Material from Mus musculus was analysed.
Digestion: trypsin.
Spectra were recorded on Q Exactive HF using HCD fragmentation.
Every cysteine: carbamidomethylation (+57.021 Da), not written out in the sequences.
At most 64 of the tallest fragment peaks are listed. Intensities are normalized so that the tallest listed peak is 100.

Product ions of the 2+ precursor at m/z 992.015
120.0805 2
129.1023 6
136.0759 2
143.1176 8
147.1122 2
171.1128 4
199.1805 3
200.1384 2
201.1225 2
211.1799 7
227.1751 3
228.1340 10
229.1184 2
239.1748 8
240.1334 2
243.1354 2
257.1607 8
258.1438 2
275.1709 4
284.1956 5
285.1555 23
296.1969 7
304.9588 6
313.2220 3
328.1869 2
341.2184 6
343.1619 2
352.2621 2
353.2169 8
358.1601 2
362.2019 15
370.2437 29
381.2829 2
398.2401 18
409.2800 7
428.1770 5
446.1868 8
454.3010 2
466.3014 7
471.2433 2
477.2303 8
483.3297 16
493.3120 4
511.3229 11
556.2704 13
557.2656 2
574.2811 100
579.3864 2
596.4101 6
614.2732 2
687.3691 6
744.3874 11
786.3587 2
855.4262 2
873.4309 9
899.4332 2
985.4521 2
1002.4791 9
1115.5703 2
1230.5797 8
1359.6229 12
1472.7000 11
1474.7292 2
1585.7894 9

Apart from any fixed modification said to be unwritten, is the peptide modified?
Yes, this peptide has deamidation on N16.

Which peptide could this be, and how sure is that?
GLGGILLEDIEEGLPN(+0.98)SQK, secure, 99%

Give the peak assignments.
y5	574.2811
a5	370.2437
b4	285.1555
b5	398.2401
a6	483.3297
y3	362.2019
y5-H2O	556.2704
y12	1359.6229
y13	1472.7000
b6	511.3229
y7	744.3874
b3	228.1340
y9	1002.4791
y14	1585.7894
y8	873.4309
y2-H2O	257.1607
a2	143.1176
y11	1230.5797
y4	477.2303
int LGGI	341.2184
y6	687.3691
y1-H2O	129.1023
int PN(+0.98)SQ	428.1770
int GIL	284.1956
b6-H2O	493.3120
b2	171.1128
y2	275.1709
int IL	227.1751
int IL-CO	199.1805
int DI	229.1184
int LLED	471.2433
y1	147.1122
int LED	358.1601
y9-NH3	985.4521
a3	200.1384
y8-H2O	855.4262
int LE	243.1354
y2-NH3	258.1438
int DI-CO	201.1225

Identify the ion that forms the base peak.
mz=574.2811; ion=y5; description=the last 5 residues (PNSQK), charge 1+

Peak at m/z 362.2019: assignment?
The ion at m/z 362.2019 is y3, corresponding to the last 3 residues (SQK), charge 1+.

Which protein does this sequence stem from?
General transcription factor IIE subunit 2 (Gtf2e2, Q9D902), residues 163 to 181.

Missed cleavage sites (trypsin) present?
No site was missed.